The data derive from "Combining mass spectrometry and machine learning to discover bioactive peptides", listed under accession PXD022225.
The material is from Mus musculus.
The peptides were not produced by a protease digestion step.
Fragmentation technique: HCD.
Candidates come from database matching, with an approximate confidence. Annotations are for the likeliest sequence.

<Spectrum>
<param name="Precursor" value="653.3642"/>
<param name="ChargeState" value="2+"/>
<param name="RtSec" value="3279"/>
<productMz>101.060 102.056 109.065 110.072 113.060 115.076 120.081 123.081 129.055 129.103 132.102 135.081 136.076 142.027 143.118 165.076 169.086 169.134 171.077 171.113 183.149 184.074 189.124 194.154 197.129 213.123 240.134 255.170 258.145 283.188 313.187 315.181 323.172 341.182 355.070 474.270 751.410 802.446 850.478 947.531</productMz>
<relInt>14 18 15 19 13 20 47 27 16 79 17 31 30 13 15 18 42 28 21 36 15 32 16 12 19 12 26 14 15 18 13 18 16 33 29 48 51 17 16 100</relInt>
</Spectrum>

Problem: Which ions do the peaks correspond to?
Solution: 132.10 is y1, 136.08 is Y immonium, 143.12 is a2, 171.11 is b2, 240.13 is b3-H2O, 258.15 is b3, 341.18 is b4-H2O, 474.27 is y9++, 751.41 is y7, 850.48 is y8, 947.53 is y9

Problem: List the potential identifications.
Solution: LGSTPVGSGVYRL [very strong]

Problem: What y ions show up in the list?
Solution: y1, y7, y8 and y9.

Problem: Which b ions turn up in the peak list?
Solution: b2 and b3.

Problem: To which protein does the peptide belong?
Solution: Splicing factor 1 (Sf1, Q64213), residues 451 to 463.

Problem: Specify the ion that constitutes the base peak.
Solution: At m/z 947.531 the ion is y9, which denotes the last 9 residues (PVGSGVYRL), charge 1+.